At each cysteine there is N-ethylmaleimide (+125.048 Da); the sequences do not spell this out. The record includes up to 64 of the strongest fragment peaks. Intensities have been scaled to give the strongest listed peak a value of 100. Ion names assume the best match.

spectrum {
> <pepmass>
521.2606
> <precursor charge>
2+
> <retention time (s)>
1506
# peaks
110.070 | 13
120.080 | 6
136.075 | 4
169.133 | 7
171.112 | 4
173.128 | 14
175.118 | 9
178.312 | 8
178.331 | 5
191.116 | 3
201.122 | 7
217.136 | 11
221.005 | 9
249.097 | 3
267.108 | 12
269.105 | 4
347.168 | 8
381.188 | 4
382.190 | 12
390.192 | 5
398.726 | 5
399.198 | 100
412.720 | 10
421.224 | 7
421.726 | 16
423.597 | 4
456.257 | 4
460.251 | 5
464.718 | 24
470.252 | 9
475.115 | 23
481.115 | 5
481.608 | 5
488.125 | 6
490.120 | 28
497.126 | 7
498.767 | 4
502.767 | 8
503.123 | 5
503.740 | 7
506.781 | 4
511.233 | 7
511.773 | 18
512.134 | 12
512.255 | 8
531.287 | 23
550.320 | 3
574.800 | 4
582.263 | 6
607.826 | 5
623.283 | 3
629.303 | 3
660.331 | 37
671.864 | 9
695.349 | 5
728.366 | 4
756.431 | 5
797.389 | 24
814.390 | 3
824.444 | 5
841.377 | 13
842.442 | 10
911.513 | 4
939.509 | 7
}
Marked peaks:
y(1) 175.118
y(3) 347.168
y(4) 460.251
y(5) 531.287
y(6) 660.331
y(7) 797.389
y(7)^2 399.198
y(8)^2 464.718
b(3) 382.190
b(4) 511.233
b(6) 695.349
y(7)-18^2 390.192
a(2) 217.136
parent-18^2 512.255
int. IG 171.112
int. HE-18 249.097
int. HE 267.108
int. MH 269.105
immonium H 110.070
Proposed sequence: LMHEAIGDR, secure
Modifications: none
Error: -0.6 ppm
Share of listed intensity explained: 48%
Bond coverage: 7 of 8
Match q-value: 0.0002
Neutral mass: 1040.507 Da
Residues whose order the peaks leave open: G7-D8

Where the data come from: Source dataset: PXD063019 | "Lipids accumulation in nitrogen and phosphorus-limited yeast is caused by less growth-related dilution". Species in the dataset: Yarrowia lipolytica and Rhodotorula toruloides. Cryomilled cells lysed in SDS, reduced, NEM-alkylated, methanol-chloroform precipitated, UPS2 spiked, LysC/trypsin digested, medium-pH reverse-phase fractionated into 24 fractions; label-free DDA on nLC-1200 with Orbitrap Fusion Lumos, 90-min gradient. Sample conditions: strain: IFO0880; material: cells; method: label-free data-dependent acquisition, Orbitrap Fusion Lumos. Enzymatic digestion was performed using trypsin. Tandem mass spectra were obtained by HCD.